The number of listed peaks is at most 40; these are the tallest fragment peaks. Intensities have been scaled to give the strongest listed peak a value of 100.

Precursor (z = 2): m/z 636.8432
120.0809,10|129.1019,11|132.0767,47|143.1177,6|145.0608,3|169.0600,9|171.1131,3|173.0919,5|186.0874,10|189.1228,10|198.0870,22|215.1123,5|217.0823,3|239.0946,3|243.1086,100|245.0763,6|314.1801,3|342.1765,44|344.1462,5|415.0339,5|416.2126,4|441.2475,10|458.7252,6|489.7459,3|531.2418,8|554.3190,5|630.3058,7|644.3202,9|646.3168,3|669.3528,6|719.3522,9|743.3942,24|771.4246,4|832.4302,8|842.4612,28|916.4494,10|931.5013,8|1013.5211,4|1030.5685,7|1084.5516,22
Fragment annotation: -
Interpretation: unidentified
Observed mass: 1271.672 Da

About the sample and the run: Origin (species): Flavobacterium johnsoniae. Protein cleavage by trypsin. The spectra were recorded on Q Exactive Plus. Note that fragments of known charge are reported as if singly charged.